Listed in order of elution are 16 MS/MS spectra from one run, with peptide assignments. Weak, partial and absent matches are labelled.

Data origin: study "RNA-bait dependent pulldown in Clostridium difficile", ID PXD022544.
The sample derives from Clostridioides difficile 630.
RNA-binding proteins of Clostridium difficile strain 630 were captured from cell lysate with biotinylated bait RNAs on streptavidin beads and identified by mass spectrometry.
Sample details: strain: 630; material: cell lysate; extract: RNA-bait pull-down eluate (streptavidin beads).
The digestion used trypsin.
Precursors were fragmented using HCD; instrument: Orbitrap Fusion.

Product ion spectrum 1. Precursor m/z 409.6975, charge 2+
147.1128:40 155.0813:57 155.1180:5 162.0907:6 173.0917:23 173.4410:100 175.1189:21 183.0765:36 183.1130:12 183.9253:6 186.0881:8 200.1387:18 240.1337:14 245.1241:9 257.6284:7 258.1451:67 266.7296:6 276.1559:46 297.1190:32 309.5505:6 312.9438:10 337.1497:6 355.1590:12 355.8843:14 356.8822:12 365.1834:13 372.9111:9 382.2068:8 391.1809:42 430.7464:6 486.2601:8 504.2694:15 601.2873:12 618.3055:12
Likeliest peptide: EANIDEK (very likely)
Modified residues: none; Chemical formula: C33H55N9O15; Protein's organism: Clostridioides difficile
Fragment matches:
147.1128,y(1)
173.0917,a(2)
183.0765,b(2)-H2O
186.0881,AN internal
258.1451,y(2)-H2O
276.1559,y(2)
297.1190,b(3)-H2O
391.1809,y(3)
486.2601,y(4)-H2O
504.2694,y(4)
601.2873,y(5)-NH3
618.3055,y(5)

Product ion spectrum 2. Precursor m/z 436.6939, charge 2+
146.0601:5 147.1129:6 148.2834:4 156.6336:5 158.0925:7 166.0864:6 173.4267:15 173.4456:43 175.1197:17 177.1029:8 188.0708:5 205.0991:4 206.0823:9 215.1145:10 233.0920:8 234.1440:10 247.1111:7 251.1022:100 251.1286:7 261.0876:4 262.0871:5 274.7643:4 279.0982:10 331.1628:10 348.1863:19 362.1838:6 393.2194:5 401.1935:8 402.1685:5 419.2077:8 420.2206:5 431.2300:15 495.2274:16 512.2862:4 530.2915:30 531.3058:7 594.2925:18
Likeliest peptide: DYVM[+15.9949]NSK (very likely)
Modified residues: oxidation on M4; Chemical formula: C36H57N9O14S; Protein's organism: Clostridioides difficile
Fragment matches:
147.1129,y(1)
234.1440,y(2)
247.1111,VM[+15.9949] internal
251.1022,a(2)
261.0876,b(2)-H2O
262.0871,M[+15.9949]N internal
279.0982,b(2)
331.1628,y(3)-NH3
348.1863,y(3)
495.2274,y(4)
530.2915,y(5)-CH4SO
594.2925,y(5)

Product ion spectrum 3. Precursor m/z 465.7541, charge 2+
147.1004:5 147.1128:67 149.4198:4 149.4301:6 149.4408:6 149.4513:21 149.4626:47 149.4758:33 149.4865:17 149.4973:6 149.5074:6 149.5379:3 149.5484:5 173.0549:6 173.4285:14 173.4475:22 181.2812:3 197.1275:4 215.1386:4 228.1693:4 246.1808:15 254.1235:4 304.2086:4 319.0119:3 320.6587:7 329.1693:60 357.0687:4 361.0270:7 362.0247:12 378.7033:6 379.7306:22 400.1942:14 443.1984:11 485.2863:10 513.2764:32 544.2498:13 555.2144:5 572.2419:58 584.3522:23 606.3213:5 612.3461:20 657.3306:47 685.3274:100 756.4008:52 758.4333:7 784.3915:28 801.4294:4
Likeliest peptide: GDNRELVK (likely)
Fragment matches:
147.1128,y(1)
173.0549,b(2)
228.1693,y(2)-H2O
246.1808,y(2)
379.7306,y(6)++
400.1942,NRE internal
443.1984,b(4)
513.2764,NREL internal
544.2498,a(5)
555.2144,b(5)-NH3
572.2419,b(5)
657.3306,a(6)
685.3274,b(6)
756.4008,a(7)
784.3915,b(7)

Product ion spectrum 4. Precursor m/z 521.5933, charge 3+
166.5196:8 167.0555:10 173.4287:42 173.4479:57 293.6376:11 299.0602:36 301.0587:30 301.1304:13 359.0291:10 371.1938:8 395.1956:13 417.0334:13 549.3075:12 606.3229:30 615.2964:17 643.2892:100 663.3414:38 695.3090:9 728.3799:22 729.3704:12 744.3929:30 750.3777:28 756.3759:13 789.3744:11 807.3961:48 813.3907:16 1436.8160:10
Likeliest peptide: unidentified

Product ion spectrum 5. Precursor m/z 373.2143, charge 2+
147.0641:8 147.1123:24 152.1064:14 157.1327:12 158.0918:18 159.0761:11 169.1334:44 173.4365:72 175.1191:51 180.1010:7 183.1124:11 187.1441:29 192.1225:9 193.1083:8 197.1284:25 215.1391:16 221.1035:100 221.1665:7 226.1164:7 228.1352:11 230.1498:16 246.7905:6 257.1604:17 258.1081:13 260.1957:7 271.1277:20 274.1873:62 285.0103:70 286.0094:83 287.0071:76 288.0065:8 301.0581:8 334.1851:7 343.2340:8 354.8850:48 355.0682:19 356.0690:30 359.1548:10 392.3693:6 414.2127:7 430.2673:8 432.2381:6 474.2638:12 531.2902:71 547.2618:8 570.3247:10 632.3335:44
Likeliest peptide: LTGAEVR (very likely)
Modified residues: none; Chemical formula: C31H56N10O11; Protein's organism: Clostridioides difficile
Fragment matches:
158.0918,y(1)-NH3
175.1191,y(1)
187.1441,a(2)
197.1284,b(2)-H2O
215.1391,b(2)
257.1604,y(2)-NH3
258.1081,GAE internal
274.1873,y(2)
359.1548,TGAE internal
474.2638,y(4)
531.2902,y(5)
632.3335,y(6)

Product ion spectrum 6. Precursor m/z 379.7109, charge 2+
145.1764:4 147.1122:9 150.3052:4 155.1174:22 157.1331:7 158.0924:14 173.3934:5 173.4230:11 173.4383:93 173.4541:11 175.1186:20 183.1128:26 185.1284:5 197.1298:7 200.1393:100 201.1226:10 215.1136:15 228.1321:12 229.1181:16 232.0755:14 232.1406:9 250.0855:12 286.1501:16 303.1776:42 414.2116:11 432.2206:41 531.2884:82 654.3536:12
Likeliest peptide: NIVEAGR (very likely)
Modified residues: none; Chemical formula: C31H55N11O11; Protein's organism: Clostridioides difficile
Fragment matches:
158.0924,y(1)-NH3
175.1186,y(1)
200.1393,a(2)
201.1226,VE-CO internal
215.1136,y(2)-NH3
228.1321,b(2)
229.1181,VE internal
232.1406,y(2)
286.1501,y(3)-NH3
303.1776,y(3)
414.2116,y(4)-H2O
432.2206,y(4)
531.2884,y(5)

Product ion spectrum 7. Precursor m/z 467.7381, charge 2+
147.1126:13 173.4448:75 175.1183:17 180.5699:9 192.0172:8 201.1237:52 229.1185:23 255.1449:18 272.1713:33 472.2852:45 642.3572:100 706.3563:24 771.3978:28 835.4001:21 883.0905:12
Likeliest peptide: VESM[+15.9949]SLPR (very likely)
Modified residues: oxidation on M4; Chemical formula: C38H67N11O14S; Protein's organism: Clostridioides difficile
Fragment matches:
175.1183,y(1)
201.1237,a(2)
229.1185,b(2)
255.1449,y(2)-NH3
272.1713,y(2)
472.2852,y(4)
642.3572,y(6)-CH4SO
706.3563,y(6)
771.3978,y(7)-CH4SO
835.4001,y(7)

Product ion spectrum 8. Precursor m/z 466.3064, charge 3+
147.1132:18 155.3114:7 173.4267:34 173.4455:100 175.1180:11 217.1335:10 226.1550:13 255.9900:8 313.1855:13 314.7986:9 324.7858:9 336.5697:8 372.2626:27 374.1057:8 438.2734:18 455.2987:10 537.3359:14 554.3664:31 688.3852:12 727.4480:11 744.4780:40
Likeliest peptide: KIVNVVPFKPKK (very likely)
Modified residues: none; Chemical formula: C68H117N17O14; Protein's organism: Clostridioides difficile
Fragment matches:
147.1132,y(1)
226.1550,KP internal
313.1855,VNV internal
372.2626,y(3)
438.2734,b(4)-NH3
455.2987,b(4)
537.3359,b(5)-NH3
554.3664,b(5)
727.4480,y(6)-NH3
744.4780,y(6)

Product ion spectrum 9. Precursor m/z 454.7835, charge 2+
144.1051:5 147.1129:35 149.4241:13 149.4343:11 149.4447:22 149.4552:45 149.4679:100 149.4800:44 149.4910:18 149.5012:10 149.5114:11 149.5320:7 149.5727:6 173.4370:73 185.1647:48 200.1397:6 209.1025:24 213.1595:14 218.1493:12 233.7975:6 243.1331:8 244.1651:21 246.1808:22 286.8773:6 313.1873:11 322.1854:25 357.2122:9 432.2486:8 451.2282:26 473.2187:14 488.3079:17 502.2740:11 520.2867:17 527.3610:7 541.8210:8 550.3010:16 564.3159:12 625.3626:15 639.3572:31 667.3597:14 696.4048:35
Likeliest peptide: VIAHLEVK (likely)
Fragment matches:
147.1129,y(1)
185.1647,a(2)
213.1595,b(2)
246.1808,y(2)
313.1873,y(5)++
322.1854,IAH internal
357.2122,y(3)-H2O
451.2282,AHLE internal
488.3079,y(4)
625.3626,y(5)
696.4048,y(6)

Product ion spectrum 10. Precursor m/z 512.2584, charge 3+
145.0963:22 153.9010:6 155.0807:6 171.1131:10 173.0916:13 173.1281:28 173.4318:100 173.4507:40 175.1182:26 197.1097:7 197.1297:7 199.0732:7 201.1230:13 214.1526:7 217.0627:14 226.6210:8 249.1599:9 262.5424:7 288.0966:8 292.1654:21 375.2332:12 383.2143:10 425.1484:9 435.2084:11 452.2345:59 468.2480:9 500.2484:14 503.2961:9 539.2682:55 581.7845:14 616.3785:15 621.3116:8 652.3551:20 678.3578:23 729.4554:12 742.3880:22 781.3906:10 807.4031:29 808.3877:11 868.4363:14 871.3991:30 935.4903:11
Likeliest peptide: ATSLYKEGYM[+15.9949]LSR (very likely)
Modified residues: oxidation on M10; Chemical formula: C67H107N17O22S; Protein's organism: Clostridioides difficile
Fragment matches:
145.0963,a(2)
155.0807,b(2)-H2O
173.0916,b(2)
175.1182,y(1)
375.2332,y(3)
468.2480,y(8)-CH4SO++
500.2484,y(8)++
581.7845,y(9)++
678.3578,y(6)-CH4SO
871.3991,y(7)
935.4903,y(8)-CH4SO

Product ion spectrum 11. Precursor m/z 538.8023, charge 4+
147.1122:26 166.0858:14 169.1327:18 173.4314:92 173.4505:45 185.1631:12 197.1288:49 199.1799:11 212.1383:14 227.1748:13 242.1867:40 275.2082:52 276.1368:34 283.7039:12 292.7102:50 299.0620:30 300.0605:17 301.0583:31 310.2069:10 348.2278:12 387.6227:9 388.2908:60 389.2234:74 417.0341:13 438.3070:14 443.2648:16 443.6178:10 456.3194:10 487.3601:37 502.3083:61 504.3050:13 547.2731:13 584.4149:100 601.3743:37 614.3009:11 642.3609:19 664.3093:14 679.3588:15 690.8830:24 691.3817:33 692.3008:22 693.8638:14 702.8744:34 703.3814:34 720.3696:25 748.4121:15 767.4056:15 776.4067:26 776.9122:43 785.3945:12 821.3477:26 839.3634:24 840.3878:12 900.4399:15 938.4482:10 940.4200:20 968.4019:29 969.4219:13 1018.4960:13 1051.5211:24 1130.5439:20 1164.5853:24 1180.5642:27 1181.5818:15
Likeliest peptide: not identified

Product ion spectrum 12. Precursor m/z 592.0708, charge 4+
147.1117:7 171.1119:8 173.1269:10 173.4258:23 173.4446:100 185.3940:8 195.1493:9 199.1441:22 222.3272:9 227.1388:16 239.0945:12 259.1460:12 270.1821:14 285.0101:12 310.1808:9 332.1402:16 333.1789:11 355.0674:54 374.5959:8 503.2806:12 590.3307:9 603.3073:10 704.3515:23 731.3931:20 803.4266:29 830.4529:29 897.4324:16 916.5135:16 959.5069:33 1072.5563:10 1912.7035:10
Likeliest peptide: no peptide assigned

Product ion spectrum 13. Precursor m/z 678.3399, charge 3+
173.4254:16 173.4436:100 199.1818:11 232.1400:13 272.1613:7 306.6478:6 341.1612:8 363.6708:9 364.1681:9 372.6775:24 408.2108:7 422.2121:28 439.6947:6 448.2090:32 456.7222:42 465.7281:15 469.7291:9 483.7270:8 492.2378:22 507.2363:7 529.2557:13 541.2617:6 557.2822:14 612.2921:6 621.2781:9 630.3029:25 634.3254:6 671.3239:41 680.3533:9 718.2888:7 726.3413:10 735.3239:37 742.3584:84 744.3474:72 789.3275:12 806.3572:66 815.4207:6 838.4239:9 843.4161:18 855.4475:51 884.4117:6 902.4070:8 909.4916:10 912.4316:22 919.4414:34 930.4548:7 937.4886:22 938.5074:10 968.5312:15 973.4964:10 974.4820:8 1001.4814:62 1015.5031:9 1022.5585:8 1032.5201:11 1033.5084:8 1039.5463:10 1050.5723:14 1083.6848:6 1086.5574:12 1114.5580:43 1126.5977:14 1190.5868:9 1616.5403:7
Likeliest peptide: [+42.0106]-MRVNTNVSALVANNQM[+15.9949]GR (likely); [+42.0106]-MRVNTNVSAVLANNQM[+15.9949]GR (long shot)
The order of two neighbouring residues is in doubt.
Fragment matches (first sequence):
232.1400,y(2)
507.2363,y(4)
557.2822,y(5)-CH4SO
621.2781,y(5)
671.3239,y(6)-CH4SO
718.2888,y(6)-NH3
735.3239,y(6)
742.3584,y(7)-CH4SO
789.3275,y(7)-NH3
806.3572,y(7)
843.4161,y(16)-H2O++
1001.4814,y(9)-NH3
1015.5031,b(9)

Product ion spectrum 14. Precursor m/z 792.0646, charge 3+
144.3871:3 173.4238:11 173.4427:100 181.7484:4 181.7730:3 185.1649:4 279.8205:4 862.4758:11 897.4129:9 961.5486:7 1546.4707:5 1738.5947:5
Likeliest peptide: VLGLHLNDVQDSSVIEDEYTK (toss-up)
Fragment matches:
185.1649,a(2)
862.4758,b(8)
897.4129,y(7)
961.5486,b(9)

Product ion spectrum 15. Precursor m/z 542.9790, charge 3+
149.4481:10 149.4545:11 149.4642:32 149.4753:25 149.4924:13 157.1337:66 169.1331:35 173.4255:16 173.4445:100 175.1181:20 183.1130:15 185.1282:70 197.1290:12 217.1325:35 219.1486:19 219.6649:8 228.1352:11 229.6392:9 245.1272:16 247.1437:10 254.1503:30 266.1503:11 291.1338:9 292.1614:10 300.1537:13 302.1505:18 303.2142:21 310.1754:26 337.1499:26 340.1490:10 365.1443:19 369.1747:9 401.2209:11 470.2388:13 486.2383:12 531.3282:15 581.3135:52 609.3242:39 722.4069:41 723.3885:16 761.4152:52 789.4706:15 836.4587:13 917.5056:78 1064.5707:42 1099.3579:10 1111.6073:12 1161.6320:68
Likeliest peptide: unknown

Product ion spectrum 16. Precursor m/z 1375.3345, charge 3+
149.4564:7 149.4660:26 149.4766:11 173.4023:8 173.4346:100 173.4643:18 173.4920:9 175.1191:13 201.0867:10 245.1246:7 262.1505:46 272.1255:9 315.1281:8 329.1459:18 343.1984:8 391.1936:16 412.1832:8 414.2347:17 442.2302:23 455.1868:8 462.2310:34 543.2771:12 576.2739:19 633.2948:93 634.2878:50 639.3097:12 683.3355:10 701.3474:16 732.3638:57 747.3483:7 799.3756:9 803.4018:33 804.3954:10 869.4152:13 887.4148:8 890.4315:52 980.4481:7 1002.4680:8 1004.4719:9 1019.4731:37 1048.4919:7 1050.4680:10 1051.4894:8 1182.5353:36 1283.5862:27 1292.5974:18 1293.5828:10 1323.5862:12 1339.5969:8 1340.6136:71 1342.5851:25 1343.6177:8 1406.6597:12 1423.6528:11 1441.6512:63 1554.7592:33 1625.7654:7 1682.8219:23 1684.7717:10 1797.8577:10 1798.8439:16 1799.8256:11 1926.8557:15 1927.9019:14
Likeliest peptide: unknown